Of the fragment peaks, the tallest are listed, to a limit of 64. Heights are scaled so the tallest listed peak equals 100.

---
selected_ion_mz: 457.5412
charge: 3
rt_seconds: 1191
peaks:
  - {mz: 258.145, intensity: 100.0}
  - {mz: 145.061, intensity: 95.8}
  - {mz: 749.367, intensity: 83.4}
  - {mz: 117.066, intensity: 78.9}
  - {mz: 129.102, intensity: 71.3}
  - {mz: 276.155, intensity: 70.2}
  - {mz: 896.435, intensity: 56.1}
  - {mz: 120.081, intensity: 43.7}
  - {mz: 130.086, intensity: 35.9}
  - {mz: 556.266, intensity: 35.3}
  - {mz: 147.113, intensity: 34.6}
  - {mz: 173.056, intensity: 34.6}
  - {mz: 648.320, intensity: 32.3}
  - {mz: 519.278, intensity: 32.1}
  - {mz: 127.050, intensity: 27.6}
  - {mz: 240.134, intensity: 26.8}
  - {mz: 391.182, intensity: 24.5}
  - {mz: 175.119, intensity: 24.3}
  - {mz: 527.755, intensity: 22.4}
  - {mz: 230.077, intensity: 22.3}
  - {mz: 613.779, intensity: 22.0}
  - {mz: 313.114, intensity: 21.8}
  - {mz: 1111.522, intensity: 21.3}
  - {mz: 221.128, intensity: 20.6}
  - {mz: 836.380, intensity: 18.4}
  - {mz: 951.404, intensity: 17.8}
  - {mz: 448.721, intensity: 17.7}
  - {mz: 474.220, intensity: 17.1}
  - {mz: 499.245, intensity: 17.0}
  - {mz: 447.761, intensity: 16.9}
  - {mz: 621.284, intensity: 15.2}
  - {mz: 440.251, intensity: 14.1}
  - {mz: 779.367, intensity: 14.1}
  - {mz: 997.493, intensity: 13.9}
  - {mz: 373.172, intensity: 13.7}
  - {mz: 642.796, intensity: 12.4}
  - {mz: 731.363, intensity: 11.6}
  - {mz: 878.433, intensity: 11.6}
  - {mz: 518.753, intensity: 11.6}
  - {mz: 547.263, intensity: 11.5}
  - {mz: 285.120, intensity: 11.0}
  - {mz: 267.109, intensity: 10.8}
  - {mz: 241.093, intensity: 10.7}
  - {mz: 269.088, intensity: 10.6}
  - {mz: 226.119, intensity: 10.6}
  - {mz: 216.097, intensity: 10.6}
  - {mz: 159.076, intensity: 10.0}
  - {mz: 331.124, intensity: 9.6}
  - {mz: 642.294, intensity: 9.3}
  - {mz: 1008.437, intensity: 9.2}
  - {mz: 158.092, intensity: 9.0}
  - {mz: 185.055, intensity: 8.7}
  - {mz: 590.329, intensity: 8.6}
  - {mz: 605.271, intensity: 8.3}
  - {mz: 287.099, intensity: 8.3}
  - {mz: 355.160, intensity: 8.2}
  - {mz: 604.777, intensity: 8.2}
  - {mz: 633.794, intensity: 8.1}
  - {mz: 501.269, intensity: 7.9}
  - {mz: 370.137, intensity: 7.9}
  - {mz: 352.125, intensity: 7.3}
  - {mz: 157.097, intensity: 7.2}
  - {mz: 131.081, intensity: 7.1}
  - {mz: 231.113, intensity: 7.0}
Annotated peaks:
147.11 y1+ +K
276.16 y2+ +E
391.18 y3+ +D
519.28 y4+ +K
648.32 y5+ +E
749.37 y6+ +T
896.44 y7+ +F
448.72 y7++
499.25 y8++ +T
527.76 y9++ +G
1111.52 y10+ +G
556.27 y10++
613.78 y11++ +N(deam)
642.29 y12++ +G
145.06 b2+ +SG
129.10 y1-H2O+
130.09 y1-NH3+
258.15 y2-H2O+
373.17 y3-H2O+
501.27 y4-H2O+
731.36 y6-H2O+
878.43 y7-H2O+
518.75 y9-H2O++
547.26 y10-H2O++
604.78 y11-H2O++
605.27 y11-NH3++
127.05 b2-H2O+
117.07 a2+
131.08 int. GT-CO
159.08 int. GT
173.06 int. GN(deam)
216.10 int. GGT
230.08 int. GN(deam)G
287.10 int. GN(deam)GG
331.12 int. N(deam)GGT
474.22 int. TEKD
120.08 imm. F
642.80 y12++ 13C
Top candidate: SGN(deam)GGTFTEKDEK (confident, 99%)
Modifications: deamidation on N3 | Molecular formula: C56H87N15O25 | Monoisotopic mass: 1369.5998 Da | Explained intensity: 77% | Protein match: cGMP-specific 3',5'-cyclic phosphodiesterase (PDE5A, O76074) | Protein positions: 289-301 | Organism: Homo sapiens | Order not shown by the fragments: none

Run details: Sample organism: Homo sapiens. Sample details: clinical group: histologically normal; time: adult; material: platelets; extract: SDS-PAGE gel protein fractionation; method: gel fractionation, LTQ Orbitrap Elite; fraction: 06. Protein digestion was performed with trypsin. Fragmented using HCD.